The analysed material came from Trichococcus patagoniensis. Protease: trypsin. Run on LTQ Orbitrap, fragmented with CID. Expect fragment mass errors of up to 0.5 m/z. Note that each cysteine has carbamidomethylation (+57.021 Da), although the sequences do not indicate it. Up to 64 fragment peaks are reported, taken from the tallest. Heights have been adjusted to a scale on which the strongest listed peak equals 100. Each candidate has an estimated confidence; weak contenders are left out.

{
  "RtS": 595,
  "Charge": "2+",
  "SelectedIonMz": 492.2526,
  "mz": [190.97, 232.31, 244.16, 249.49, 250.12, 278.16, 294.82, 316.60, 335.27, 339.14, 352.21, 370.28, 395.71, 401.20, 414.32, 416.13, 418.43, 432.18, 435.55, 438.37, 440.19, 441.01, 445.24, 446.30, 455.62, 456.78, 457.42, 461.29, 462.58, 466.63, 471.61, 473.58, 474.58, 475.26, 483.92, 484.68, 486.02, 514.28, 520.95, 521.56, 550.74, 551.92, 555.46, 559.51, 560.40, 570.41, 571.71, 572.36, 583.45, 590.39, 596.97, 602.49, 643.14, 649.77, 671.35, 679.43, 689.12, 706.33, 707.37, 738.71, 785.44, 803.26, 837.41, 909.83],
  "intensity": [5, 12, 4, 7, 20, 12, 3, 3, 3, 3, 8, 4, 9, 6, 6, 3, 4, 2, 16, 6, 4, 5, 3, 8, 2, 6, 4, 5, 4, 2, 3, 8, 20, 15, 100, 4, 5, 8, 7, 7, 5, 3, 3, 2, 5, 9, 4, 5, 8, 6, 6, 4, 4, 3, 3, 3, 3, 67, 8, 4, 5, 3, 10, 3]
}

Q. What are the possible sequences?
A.
  NYGKGSVMK | very strong

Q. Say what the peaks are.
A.
  706.33 y7 or b7
  250.12 a2
  435.55 y8^2
  232.31 b4^2
  278.16 y2 or b2
  837.41 b8
  335.27 b3
  445.24 b4-H2O

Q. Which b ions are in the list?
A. b3, b4 and b8.

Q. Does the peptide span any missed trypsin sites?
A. Uncut after K4; total 1.

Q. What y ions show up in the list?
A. y8.